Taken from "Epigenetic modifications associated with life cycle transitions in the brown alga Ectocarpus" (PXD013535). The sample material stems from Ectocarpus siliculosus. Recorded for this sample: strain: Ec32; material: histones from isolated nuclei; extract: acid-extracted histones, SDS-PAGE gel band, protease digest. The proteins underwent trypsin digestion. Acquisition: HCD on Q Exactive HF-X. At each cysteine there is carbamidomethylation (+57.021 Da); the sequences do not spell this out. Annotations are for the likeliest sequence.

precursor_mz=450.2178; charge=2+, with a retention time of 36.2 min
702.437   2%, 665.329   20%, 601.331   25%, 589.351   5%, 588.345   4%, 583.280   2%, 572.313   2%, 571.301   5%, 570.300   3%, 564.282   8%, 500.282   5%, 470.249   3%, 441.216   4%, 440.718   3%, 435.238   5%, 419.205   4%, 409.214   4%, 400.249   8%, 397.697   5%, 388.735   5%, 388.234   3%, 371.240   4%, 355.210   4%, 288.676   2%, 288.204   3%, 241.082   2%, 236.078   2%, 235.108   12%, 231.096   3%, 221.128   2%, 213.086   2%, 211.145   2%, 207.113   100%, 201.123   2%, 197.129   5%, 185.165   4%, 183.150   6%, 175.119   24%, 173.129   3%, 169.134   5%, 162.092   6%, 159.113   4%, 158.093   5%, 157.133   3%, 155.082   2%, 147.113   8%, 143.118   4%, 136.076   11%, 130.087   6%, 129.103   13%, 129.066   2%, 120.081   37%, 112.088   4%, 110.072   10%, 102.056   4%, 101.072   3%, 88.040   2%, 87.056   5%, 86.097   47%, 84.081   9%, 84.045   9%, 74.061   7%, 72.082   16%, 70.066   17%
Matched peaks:
y(1): 175.119
y(2): 288.204
y(3): 435.238
y(4): 564.282
y(5): 665.329
b(2): 235.108
y(1)-NH3: 158.093
y(3)-CH4SO: 371.240
y(4)-CH4SO: 500.282
y(5)-CH4SO: 601.331
y(6)-H2O++: 397.697
a(2): 207.113
prec-H2O++: 441.216
int TE-H2O: 213.086
int TE: 231.096
T immonium: 74.061
E-H2O immonium: 84.045
L/I immonium: 86.097
E immonium: 102.056
R-NH3 immonium: 112.088
F immonium: 120.081
Plausible peptides:
* SFTEM[+15.9949]LR [firm]
Formula: C38H62N10O13S
Monoisotopic mass: 898.4219 Da
Matched intensity: 61%
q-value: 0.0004
From protein: Uncharacterized protein (Esi_0048_0111, D7G2R0)
Residues: 80-86
Organism: Ectocarpus siliculosus
Measured neutral mass: 898.421 Da
Order taken from the database: S1-F2